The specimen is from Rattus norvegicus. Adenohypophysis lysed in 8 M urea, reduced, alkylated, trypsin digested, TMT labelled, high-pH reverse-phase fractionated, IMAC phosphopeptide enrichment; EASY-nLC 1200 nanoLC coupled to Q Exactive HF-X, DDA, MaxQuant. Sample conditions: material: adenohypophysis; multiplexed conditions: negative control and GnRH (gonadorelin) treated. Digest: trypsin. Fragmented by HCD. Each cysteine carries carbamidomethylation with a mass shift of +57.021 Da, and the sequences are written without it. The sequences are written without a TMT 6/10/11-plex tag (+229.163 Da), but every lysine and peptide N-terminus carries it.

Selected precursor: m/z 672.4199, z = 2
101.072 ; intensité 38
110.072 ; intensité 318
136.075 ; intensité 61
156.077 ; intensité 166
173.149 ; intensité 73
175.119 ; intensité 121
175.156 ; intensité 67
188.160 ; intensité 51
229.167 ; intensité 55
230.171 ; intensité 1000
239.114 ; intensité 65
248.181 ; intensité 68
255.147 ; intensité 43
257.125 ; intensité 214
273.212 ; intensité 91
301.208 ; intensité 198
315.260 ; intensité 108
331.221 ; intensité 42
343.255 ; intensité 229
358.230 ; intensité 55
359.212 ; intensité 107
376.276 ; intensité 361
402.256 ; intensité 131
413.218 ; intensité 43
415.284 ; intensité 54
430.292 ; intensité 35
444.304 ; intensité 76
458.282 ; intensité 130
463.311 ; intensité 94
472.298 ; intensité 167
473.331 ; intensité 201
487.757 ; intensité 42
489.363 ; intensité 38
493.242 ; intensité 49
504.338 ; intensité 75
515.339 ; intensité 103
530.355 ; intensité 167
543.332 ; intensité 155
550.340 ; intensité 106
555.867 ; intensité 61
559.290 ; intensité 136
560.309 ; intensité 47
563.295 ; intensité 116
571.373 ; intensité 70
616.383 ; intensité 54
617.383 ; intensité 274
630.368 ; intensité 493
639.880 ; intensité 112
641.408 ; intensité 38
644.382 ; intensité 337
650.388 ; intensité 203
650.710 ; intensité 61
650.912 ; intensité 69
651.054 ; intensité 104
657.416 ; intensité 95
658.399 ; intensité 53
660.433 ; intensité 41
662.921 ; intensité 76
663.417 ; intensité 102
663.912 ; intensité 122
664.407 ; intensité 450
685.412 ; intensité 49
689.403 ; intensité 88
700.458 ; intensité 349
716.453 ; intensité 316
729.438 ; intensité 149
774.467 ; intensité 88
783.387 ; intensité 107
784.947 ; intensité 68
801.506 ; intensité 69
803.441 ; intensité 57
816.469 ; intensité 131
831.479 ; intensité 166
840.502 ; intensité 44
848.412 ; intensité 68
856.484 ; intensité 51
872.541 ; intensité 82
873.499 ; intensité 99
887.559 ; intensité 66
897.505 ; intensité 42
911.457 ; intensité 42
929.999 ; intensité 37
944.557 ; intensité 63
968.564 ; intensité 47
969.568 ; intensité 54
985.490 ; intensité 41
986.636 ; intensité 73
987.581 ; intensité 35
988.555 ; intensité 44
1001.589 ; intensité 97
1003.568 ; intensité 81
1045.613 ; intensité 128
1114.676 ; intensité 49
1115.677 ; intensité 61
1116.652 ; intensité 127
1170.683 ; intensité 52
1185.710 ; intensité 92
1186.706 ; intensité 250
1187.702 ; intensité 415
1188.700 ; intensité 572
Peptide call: LEATPVQK
How sure: 99%
Modifications: only the fixed ones | Bond coverage: 6 of 7 | Source protein: MAP7 domain-containing protein 1 (Map7d1, A0A8I5ZM56) | Order not fixed by the main ion series: P5-V6
Fragment annotation: 376.276 is y1 | 504.338 is y2 | 700.458 is y4 | 801.506 is y5 | 872.541 is y6 | 1001.589 is y7 | 343.255 is b1 | 472.298 is b2 | 543.332 is b3 | 644.382 is b4 | 840.502 is b6 | 968.564 is b7 | 315.260 is a1 | 444.304 is a2 | 515.339 is a3 | 663.417 is precursor-H2O++ | 663.912 is precursor-NH3++ | 101.072 is Imm-Q | 230.171 is tag ion | 969.568 is b7 isotope
Another precursor seems to contribute: ATIDVSGPK, charge 2, m/z 673.41; its peaks: 402.256 is b2 | 473.331 is y2 | 530.355 is y3 | 617.383 is y4 | 630.368 is b4 | 716.453 is y5 | 729.438 is b5 | 816.469 is b6 | 831.479 is y6 | 944.557 is y7 | 1045.613 is y8